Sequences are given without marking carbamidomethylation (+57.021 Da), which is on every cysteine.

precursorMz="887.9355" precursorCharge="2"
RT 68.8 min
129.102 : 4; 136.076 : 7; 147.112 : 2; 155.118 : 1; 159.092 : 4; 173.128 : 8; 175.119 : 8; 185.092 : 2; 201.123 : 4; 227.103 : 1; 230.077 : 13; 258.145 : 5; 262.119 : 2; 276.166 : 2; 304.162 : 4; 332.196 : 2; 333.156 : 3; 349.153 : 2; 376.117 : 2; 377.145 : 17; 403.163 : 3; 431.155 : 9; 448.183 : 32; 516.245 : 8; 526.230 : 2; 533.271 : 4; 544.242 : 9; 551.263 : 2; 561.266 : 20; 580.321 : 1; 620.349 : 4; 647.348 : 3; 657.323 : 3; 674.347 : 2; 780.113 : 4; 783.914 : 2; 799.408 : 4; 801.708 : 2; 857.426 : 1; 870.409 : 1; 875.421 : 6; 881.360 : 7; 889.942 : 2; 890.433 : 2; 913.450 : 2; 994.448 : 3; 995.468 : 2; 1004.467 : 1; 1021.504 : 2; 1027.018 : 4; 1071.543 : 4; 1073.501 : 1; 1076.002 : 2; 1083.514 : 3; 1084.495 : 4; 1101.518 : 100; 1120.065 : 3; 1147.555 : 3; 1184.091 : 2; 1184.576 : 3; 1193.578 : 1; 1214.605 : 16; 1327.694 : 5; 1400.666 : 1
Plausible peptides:
* DNFALIPEGTNGIEER	0.99
PTMs: none
Monoisotopic mass: 1773.8533 Da
Share of listed intensity explained: 69%
Protein: Dihydropyrimidinase-related protein 4 (DPYSL4, O14531)
Position in protein: 346-361
Residues the ladder does not order: D1-N2, G9-E14
Assignments:
- y10, 1101.518
- b4, 448.183
- b5, 561.266
- b3, 377.145
- y11, 1214.605
- b2, 230.077
- b4-NH3, 431.155
- b5-NH3, 544.242
- y1, 175.119
- y8, 875.421
- y12, 1327.694
- a5, 533.271
- y10-NH3, 1084.495
- y2, 304.162
- y10-H2O, 1083.514
- b6-NH3, 657.323
- internal NFA, 333.156
- b6, 674.347
- internal NF, 262.119
- a3, 349.153
- y10(2+), 551.263
- internal FAL, 332.196
- y9, 1004.467
- internal PE, 227.103

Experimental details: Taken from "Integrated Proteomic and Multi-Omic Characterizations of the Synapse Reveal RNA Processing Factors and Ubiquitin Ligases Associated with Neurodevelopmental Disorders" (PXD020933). Species listed for the study: Homo sapiens and Mus musculus. Sample details: strain: hiPSC-derived induced neurons; material: induced neurons; time: 3 weeks; extract: postsynaptic density fraction. The digesting enzyme was trypsin. The peptide ions were fragmented by HCD; the mass spectrometer was Q Exactive.